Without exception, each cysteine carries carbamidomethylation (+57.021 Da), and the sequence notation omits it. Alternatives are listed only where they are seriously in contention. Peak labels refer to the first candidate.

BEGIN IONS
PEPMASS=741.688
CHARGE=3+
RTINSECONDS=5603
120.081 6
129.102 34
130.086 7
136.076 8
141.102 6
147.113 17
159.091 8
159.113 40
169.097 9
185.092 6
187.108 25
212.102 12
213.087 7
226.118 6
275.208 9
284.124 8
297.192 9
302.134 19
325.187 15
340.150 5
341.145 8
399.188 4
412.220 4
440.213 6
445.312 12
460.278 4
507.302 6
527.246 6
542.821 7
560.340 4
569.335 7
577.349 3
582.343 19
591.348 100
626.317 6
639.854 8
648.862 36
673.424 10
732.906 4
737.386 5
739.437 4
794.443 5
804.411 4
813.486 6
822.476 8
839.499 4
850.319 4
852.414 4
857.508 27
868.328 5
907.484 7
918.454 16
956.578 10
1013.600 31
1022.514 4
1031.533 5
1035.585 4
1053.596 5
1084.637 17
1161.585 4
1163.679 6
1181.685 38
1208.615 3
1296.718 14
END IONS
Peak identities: 129.102 [y1-H2O], 147.113 [y1], 918.454 [y8], 159.091 [immonium W], 136.076 [immonium Y], 130.086 [y1-NH3], 868.328 [b6], 1031.533 [y9], 804.411 [y7], 460.278 [y4], 850.319 [b6-H2O]
Top candidate: QYCTEWPNLLNSQEAIEK - 90%
Modified residues: only the fixed ones
Molecular formula: C97H147N25O33S
Monoisotopic mass: 2222.0314 Da
Organism: Trichoplusia ni
Residues the ladder does not order: Q1-W6, P7-L9, S12-E14, A15-E17

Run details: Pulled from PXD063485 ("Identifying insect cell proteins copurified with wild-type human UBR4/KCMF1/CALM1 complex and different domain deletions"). The biological source of the sample is Trichoplusia ni. Proteins were cut into peptides with trypsin. Spectra were acquired by HCD fragmentation; the instrument was Orbitrap Exploris 480.